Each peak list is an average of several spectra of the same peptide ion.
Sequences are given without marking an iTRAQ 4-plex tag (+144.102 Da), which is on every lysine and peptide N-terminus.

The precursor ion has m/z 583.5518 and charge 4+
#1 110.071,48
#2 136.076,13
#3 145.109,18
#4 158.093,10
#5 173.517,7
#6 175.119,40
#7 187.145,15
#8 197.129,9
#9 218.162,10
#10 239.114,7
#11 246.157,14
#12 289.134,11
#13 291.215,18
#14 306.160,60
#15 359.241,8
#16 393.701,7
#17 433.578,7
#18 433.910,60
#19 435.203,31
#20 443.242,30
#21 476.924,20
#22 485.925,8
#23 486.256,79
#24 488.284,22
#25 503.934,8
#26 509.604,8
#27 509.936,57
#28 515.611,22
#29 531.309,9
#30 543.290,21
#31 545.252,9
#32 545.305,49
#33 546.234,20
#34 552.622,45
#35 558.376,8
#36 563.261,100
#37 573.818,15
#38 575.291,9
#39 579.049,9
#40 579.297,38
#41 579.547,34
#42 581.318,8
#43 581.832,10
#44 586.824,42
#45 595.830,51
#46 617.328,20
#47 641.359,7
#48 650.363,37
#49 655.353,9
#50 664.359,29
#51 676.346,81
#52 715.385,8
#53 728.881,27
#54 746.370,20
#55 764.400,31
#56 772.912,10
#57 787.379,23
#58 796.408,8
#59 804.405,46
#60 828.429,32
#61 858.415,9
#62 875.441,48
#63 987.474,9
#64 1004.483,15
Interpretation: TLEEEAKTHEAQIQEMR
Confidence: 99%
Close rivals: n/a
Mods: only the fixed ones
Chemical formula: C92[13C]6H163N27[15N]2O34S
Calculated monoisotopic mass: 2330.1780 Da
Assignments:
* 175.119 = y1
* 306.160 = y2
* 435.203 = y3
* 563.261 = y4
* 676.346 = y5
* 804.405 = y6
* 875.441 = y7
* 1004.483 = y8
* 246.157 = b1
* 359.241 = b2
* 488.284 = b3
* 617.328 = b4
* 746.370 = b5
* 545.305 = b7++
* 595.830 = b8++
* 664.359 = b9++
* 443.242 = b9+++
* 728.881 = b10++
* 486.256 = b10+++
* 764.400 = b11++
* 509.936 = b11+++
* 828.429 = b12++
* 552.622 = b12+++
* 158.093 = y1-NH3
* 289.134 = y2-NH3
* 545.252 = y4-H2O
* 546.234 = y4-NH3
* 787.379 = y6-NH3
* 393.701 = y6-H2O++
* 858.415 = y7-NH3
* 586.824 = b8-H2O++
* 655.353 = b9-H2O++
* 218.162 = a1
* 579.049 = p-H2O++++
* 579.297 = p-NH3++++
* 239.114 = internal-TH
* 110.071 = imm. H
* 145.109 = cleaved tag
* 579.547 = p-NH3++++ 13C

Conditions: Sampled organism(s): Plasmodium falciparum. Fragmentation was done with HCD.